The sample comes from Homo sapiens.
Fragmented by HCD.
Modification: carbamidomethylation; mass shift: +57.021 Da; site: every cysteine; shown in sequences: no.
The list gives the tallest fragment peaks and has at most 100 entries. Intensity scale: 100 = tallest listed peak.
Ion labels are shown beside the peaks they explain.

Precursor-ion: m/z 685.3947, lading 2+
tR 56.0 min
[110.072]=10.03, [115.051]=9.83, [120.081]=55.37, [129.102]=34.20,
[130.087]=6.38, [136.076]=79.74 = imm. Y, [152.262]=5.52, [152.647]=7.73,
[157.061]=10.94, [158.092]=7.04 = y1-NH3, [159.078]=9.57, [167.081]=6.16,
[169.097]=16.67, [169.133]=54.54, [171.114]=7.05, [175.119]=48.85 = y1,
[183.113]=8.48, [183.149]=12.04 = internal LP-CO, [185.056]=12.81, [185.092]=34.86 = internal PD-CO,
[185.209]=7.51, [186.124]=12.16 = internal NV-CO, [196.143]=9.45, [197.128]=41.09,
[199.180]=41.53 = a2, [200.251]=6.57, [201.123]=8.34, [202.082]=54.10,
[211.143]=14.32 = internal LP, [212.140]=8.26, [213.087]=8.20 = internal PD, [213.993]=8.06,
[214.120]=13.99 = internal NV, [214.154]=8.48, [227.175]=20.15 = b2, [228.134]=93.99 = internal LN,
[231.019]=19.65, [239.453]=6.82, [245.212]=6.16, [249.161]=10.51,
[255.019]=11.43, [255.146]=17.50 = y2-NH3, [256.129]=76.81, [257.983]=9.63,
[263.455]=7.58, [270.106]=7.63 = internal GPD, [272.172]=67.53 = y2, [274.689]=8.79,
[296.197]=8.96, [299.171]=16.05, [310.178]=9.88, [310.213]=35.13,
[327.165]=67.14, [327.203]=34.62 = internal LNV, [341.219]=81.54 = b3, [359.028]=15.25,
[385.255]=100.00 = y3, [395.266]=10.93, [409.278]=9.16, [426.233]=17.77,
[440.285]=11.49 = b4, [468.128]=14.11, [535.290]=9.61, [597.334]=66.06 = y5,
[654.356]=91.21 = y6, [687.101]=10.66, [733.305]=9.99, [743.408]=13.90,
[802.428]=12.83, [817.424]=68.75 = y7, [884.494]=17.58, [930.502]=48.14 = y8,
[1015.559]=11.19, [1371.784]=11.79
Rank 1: ILNVLYGPDLPR, firm
PTMs: none
Molecular formula: C64H104N16O17
Mass error: -1.2 ppm
Intensity explained: 53%
Backbone bonds with an ion: 9 of 11
Protein's organism: Homo sapiens
Order not fixed by the main ion series: P8-D9